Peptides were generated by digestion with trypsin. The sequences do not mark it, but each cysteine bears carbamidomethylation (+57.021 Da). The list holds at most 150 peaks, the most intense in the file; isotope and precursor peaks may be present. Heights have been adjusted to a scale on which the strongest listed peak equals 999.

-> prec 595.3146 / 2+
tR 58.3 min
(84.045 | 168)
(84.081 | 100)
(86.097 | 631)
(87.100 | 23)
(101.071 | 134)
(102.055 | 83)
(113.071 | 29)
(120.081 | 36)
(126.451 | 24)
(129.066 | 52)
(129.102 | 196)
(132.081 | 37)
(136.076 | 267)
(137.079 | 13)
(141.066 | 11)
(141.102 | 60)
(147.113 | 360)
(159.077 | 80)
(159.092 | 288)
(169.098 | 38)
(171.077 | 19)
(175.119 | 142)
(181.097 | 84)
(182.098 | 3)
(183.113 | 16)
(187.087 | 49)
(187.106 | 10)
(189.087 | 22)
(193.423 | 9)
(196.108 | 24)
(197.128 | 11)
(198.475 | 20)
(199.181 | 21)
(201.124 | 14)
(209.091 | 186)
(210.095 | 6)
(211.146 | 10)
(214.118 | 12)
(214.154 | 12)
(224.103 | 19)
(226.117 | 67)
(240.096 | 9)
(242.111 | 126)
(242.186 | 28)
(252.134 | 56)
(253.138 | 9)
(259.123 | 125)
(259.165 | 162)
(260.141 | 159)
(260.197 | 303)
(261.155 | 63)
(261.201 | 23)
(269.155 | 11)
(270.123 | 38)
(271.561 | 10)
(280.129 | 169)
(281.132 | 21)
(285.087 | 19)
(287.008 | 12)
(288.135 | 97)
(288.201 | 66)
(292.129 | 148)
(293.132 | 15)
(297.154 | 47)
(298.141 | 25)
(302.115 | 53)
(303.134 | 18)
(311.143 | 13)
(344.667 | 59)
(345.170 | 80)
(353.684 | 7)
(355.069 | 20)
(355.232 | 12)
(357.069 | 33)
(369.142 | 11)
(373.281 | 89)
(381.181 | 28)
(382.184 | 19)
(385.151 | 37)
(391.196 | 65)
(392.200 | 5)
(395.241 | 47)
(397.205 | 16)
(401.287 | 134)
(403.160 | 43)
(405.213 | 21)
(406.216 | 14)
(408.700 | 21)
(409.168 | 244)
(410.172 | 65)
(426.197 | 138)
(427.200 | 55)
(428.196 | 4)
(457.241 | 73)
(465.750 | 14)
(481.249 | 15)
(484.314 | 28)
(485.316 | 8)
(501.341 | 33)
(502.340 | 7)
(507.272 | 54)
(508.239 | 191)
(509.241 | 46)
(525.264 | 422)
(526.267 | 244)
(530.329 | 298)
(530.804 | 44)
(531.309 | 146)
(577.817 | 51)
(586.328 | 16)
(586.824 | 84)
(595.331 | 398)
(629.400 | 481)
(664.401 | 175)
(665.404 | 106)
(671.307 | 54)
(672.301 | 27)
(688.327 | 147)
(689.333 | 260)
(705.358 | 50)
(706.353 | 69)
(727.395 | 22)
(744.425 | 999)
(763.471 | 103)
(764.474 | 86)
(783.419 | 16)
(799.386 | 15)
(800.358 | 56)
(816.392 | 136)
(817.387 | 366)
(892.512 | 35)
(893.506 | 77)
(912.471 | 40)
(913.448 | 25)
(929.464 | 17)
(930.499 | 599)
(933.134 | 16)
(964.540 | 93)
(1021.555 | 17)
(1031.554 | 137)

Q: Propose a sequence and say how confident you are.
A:
1. ASTWDVELIR	confident, 99%

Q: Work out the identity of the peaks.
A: 744.425 = y6 | 86.097 = Imm-L/I | 930.499 = y7 | 629.400 = y5 | 530.329 = y4 | 159.092 = Imm-W | 84.045 = Imm-E-H2O | 175.119 = y1 | 1031.554 = y8 | 401.287 = y3 | 242.111 = b3-H2O | 102.055 = Imm-E | 159.077 = b2 | 457.241 = y7-NH3 2+ | 288.201 = y2 | 507.272 = y8-H2O 2+ | 403.160 = int(TWD) | 385.151 = int(TWD-H2O) | 87.100 = Imm-L/I M+1 | 727.395 = y6-NH3 | 465.750 = y7 2+ | 141.066 = b2-H2O | 428.196 = b4-H2O